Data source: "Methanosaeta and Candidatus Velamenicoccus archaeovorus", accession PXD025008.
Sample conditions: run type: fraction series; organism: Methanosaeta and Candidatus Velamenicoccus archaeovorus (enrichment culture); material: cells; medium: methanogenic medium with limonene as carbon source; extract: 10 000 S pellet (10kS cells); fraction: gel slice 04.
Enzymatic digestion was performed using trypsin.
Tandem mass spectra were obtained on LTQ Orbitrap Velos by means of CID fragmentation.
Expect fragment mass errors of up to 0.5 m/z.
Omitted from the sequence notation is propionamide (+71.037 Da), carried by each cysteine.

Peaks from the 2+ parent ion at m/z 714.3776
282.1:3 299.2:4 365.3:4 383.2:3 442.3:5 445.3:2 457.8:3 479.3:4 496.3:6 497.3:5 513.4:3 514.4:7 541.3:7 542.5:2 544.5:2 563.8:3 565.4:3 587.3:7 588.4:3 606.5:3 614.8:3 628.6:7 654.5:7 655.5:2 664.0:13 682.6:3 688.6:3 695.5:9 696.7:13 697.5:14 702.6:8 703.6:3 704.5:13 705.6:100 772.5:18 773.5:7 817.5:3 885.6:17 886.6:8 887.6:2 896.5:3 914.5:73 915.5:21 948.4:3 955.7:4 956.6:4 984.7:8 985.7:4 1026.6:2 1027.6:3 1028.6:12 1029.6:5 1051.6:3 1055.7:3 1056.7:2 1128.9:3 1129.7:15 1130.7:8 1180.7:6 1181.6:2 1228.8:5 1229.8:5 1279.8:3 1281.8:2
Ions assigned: y4 445.3, y5 +V 544.5, y7 +GT 702.6, y8 +D 817.5, y9 +P 914.5, y9^2 457.8, y10 +N 1028.6, y11 +T 1129.7, y11^2 565.4, y12 +V 1228.8, b3 +QAV 299.2, b5 +TN 514.4, y9-H2O 896.5, b4-NH3 383.2, b5-H2O 496.3, prec-H2O^2 705.6, y7 isotope 703.6, y9 isotope 915.5, y10 isotope 1029.6, y11 isotope 1130.7, y12 isotope 1229.8
Interpretation: QAVTNPDGTVQGIK
Conf.: 99%
Chemical formula: C60H102N18O22
Error: -0.7 ppm
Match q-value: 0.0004
Neutral mass: 1426.741 Da